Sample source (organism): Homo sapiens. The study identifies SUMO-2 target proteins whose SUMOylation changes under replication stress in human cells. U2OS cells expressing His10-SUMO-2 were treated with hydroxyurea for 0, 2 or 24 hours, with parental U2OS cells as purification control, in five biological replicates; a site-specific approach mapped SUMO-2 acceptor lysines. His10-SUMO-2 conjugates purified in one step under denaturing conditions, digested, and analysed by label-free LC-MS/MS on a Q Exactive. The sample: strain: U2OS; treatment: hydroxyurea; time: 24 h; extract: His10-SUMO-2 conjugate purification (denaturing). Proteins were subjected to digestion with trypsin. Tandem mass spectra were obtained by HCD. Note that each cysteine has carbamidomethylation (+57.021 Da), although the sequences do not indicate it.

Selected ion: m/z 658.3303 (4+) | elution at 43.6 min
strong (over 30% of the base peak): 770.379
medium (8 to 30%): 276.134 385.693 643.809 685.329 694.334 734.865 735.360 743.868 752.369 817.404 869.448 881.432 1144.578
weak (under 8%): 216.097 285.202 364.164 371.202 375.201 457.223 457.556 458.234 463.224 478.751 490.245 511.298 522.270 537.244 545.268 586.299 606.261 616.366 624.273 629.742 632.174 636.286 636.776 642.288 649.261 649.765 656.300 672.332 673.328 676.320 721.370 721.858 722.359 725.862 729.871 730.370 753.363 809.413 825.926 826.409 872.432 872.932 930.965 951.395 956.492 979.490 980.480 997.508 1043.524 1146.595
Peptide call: RKPEGGPSFSQDTVFQVPQSSHSK
Posterior probability: 99%
Competing matches: n/a
Modified residues: none | Elemental formula: C114H176N34O38 | Precursor mass error: +1.4 ppm | Explained intensity: 84% | Protein match: Zinc finger protein 445 (ZNF445, P59923) | Taxon: Homo sapiens | Residues whose order the peaks leave open: R1-K2, P3-E4, G5-F9, H22-K24
Fragment ions:
- int(SQ), 216.097
- int(FQ), 276.134
- b2, 285.202
- y3, 371.202
- int(VFQ), 375.201
- y7^2, 385.693
- y4, 458.234
- b13^3, 463.224
- b9^2, 478.751
- y9-H2O^2, 490.245
- b4, 511.298
- b10^2, 522.270
- int(PQSSH), 537.244
- y5, 545.268
- b11^2, 586.299
- int(PQSSHS), 624.273
- b12^2, 643.809
- y6-NH3, 656.300
- y6, 673.328
- b13-H2O^2, 685.329
- b13^2, 694.334
- y13-NH3^2, 721.858
- y13-NH3^2 iso1, 722.359
- y13^2, 730.370
- b14-H2O^2, 734.865
- b14-NH3^2, 735.360
- b14^2, 743.868
- y7-H2O, 752.369
- y7, 770.379
- b15^2, 817.404
- y8, 869.448
- b16-H2O^2, 872.432
- b16-H2O^2 iso1, 872.932
- b16^2, 881.432
- b17^2, 930.965
- b9, 956.492
- b18^2, 979.490
- y9-NH3, 980.480
- y9, 997.508
- b10, 1043.524
- y10, 1144.578